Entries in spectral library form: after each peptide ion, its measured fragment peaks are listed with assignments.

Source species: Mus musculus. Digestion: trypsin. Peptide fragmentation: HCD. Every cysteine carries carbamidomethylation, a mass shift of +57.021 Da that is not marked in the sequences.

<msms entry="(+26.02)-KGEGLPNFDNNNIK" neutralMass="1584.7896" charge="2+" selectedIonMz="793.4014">
<mz>511.287 1075.515 784.889 483.292 147.112 490.265 129.102 776.380 775.396 175.119 391.197 462.272 602.326 343.197 130.086 110.072 155.118 417.264 331.196 493.278 341.182 1326.605 589.335 984.481 260.197 136.076 1058.490 244.129 784.398 416.262 663.810 494.263 720.361 655.294 398.203 374.242 472.257 120.081 717.354 1245.627 606.788 216.788 864.424 258.145 722.372 1431.678 1212.556 758.373 729.298 671.340 381.178 775.872 383.193 685.338 1098.522 272.171 869.451 445.246 660.333 1007.512 442.268 730.357 373.187 488.284 357.213 212.140 544.317 561.338 173.129 226.119 559.287 506.217 728.353 702.284 363.203 270.108 201.123 325.187 244.093 830.390 313.187 979.469 215.139 816.322 212.103 242.149 127.123 213.087 761.389 538.265 772.382 460.219 865.412 612.324 967.457 267.108 1041.468 187.108 228.135 929.410</mz>
<intensity>999 901 507 413 408 392 332 310 294 273 250 225 218 218 211 205 203 197 167 165 159 157 155 154 153 149 147 124 123 119 115 112 109 108 106 105 103 100 99 99 96 95 94 91 89 87 86 86 84 81 80 78 77 77 76 76 76 75 75 75 73 72 71 71 70 70 69 68 67 66 66 65 64 64 64 62 61 61 60 59 57 57 56 56 56 56 55 55 54 54 54 54 52 52 51 50 49 48 48 48</intensity>
<assignment>"b5" "y9" "prec-17(2+)" "a5" "y1" "" "y1-18" "" "" "" "" "" "y5" "" "y1-17" "" "b1" "" "" "b5-18" "b3" "b12" "" "b9" "y2" "" "y9-17" "" "prec-18(2+)" "" "b12(2+)" "b5-17" "b13(2+)" "b12-17(2+)" "b4" "y3" "internal-LPNF" "F immonium" "y6" "y11" "b11(2+)" "" "y7" "" "b7" "y13" "b11" "" "" "" "b4-17" "" "" "" "b10" "" "b8" "" "" "" "" "" "" "y4" "y3-17" "b2" "" "" "" "" "" "" "" "internal-PNFDNN" "" "" "" "internal-LPN" "internal-GEG" "" "a3" "" "" "" "internal-PN" "" "a1" "" "" "y9(2+)" "" "" "" "" "b9-17" "" "" "" "internal-NI" ""</assignment>
</msms>
Probability: 90%

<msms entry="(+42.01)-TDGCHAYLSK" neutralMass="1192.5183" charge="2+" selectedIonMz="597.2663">
<mz>129.102 147.113 234.145 474.299 84.081 110.072 130.086 588.258 533.284 136.076 86.097 468.222 368.138 175.119 241.081 425.773 216.135 116.071 541.800 718.390 513.292 935.438 216.033 581.333 347.229 684.237 213.086 575.251 847.300 510.294 666.228 579.251 489.307 120.081 525.736 244.165 589.799 829.289 613.203 231.098 171.112 426.155 640.438 260.198 416.769 730.889 102.055 211.108 183.113 648.320 267.114 185.092 595.190 566.254 359.698 259.092 527.354 272.171 133.043 770.449 84.045 228.196 169.061 1050.462 579.763 252.037 187.072 104.053 580.243 187.144 197.056 439.715 216.060 98.061 219.114 199.107 193.098 171.076 380.195 143.081 234.120 85.029 372.166 146.063 789.334 942.394 143.118 315.130 169.098 209.103 702.296 226.155 158.092 345.172 210.025 640.207 101.071 302.798 258.145 827.465</mz>
<intensity>999 866 833 600 521 506 494 491 490 476 458 411 381 374 339 289 288 261 259 259 240 239 228 220 213 204 202 186 179 178 165 162 152 135 135 131 129 128 123 120 115 112 112 112 103 101 101 100 99 97 96 93 93 92 91 89 87 82 82 81 78 78 78 78 77 77 76 75 73 72 72 70 69 69 69 68 66 66 66 65 65 65 63 63 63 63 62 62 61 61 61 60 60 59 59 56 56 55 55 55</intensity>
<assignment>"y1-18" "y1" "y2" "" "K-17 immonium" "H immonium" "y1-17" "prec-18(2+)" "" "Y immonium" "L/I immonium" "y8(2+)" "" "" "b2-18" "" "y2-18" "a1" "" "y6" "" "y8" "" "y5" "y3" "b6" "" "" "b7" "y4" "b6-18" "" "" "" "y9(2+)" "" "" "b7-18" "b5" "a2" "" "internal-GCHA" "" "" "" "" "" "" "" "" "" "" "b5-18" "" "y6(2+)" "b2" "" "" "C(cam) immonium" "" "" "" "" "y9" "" "" "" "" "" "" "" "y7(2+)" "" "" "" "" "" "" "" "" "" "" "internal-HAY" "" "" "" "" "" "" "internal-HA" "" "" "" "" "" "" "" "" "" ""</assignment>
</msms>
Probability: 90%